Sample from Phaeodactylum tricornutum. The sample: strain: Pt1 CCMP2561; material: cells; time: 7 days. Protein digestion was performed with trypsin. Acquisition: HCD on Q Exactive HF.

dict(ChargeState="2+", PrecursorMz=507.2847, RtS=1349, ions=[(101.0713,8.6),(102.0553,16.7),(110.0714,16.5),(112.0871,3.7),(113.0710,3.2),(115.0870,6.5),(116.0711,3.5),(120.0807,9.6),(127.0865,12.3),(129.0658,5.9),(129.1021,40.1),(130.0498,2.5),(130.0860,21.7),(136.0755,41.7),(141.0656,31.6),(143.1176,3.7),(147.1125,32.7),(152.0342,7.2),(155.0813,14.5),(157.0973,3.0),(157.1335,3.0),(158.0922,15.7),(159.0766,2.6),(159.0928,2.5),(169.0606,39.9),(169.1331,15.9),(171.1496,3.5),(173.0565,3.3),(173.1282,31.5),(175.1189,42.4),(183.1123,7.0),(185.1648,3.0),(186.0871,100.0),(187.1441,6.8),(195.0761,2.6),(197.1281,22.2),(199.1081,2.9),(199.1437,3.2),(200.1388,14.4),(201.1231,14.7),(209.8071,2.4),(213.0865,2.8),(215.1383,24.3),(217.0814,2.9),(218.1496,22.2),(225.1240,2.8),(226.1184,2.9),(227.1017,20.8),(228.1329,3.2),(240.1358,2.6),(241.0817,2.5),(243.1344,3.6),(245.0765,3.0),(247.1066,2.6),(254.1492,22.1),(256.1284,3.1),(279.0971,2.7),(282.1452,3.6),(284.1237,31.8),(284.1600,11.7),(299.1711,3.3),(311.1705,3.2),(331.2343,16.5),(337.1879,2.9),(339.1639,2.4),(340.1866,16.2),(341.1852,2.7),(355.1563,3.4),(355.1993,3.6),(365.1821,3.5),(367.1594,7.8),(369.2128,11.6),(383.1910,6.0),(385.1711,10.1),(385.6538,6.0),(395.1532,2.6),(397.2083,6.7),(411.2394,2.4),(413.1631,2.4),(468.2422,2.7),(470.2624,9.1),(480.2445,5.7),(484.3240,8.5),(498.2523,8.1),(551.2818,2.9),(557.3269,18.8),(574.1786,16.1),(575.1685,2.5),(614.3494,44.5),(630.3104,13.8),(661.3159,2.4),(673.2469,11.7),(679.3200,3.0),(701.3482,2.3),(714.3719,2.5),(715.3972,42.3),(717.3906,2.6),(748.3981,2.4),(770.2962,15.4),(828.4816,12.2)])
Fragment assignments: 102.0553: E immonium, 129.1021: y1-H2O, 130.0860: y1-NH3, 147.1125: y1, 158.0922: a2, 169.0606: b2-NH3, 186.0871: b2, 200.1388: y2-H2O, 201.1231: y2-NH3, 218.1496: y2, 256.1284: int(TGP), 282.1452: b3-NH3, 284.1237: int(GPE), 299.1711: b3, 331.2343: y3, 340.1866: int(PEI), 369.2128: int(LTGP), 383.1910: b4-NH3, 385.1711: int(TGPE), 397.2083: int(GPEI), 557.3269: y5, 614.3494: y6, 715.3972: y7, 828.4816: y8
Peptide: ANLTGPEIAK
Assignment confidence: almost certain
Alternative assignments: none found
Modified residues: none
Monoisotopic mass: 1012.5553 Da
Backbone bonds with an ion: 7 of 9
Observed mass: 1012.555 Da